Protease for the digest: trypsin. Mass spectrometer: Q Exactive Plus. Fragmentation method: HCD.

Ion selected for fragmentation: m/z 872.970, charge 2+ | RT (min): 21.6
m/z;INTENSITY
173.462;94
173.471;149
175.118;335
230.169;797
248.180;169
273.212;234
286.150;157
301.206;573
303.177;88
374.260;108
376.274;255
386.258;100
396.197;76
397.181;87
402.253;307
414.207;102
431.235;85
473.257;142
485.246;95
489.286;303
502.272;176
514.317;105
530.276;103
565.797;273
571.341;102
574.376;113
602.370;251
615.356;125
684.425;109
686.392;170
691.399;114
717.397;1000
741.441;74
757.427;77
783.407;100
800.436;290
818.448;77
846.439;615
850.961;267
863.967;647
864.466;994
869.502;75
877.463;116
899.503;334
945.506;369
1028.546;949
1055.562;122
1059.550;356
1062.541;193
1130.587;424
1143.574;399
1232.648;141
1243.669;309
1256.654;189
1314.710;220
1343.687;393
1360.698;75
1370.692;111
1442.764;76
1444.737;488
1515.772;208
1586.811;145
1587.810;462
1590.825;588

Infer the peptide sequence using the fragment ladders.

The 2+ precursor ion, m/z 872.970, has neutral mass 1743.925 Da.

The y-ion series, read from the C-terminus, with a start of 19.018 (water plus a proton):
y1 175.118: +156.100 = R
y2 303.177: +128.059 = Q
y3 431.235: +128.058 = Q
y4 502.272: +71.037 = A
y5 615.356: +113.084 = L/I
y6 686.392: +71.036 = A
y7 800.436: +114.044 = N
y8 899.503: +99.067 = V
y9 1028.546: +129.043 = E
y10 1143.574: +115.028 = D
y11 1256.654: +113.080 = L/I
y12 1343.687: +87.033 = S
y13 1444.737: +101.050 = T
What is left from the last y ion to MH+: 300.20 = A with the terminal +229.16

The b ions, taken from the N-terminus, build up from a proton (1.007):
b1 301.206: +300.199 = A with the terminal +229.16
b2 402.253: +101.047 = T
b3 489.286: +87.033 = S
b4 602.370: +113.084 = L/I
b5 717.397: +115.027 = D
b6 846.439: +129.042 = E
b7 945.506: +99.067 = V
b8 1059.550: +114.044 = N
b9 1130.587: +71.037 = A
b10 1243.669: +113.082 = L/I
b11 1314.710: +71.041 = A
b12 1442.764: +128.054 = Q
End of the b ladder to MH+ - H2O: 284.16 = possibly Q + R (order not shown)

It matches (tmt)-ATSLDEVNALAQQR, which is 1743.932 Da by calculation. Caveat: nothing in these steps tells L from I.

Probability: 99%
Fragment annotation: 717.397: b5, 864.466: p-NH3 2+, 1028.546: y9, 230.169: intact tag, 863.967: p-H2O 2+, 846.439: b6, 301.206: b1, 1444.737: y13, 1130.587: b9, 1143.574: y10, 1343.687: y12, 945.506: b7, 1059.550: b8, 175.118: y1, 899.503: y8, 1243.669: b10, 402.253: b2, 489.286: b3, 800.436: y7, 602.370: b4, 273.212: a1, 1314.710: b11, 1256.654: y11, 502.272: y4, 686.392: y6, 286.150: y2-NH3, 615.356: y5, 574.376: a4, 374.260: a2, 414.207: y3-NH3, 783.407: y7-NH3, 485.246: y4-NH3, 303.177: y2, 431.235: y3, 818.448: a6, 1442.764: b12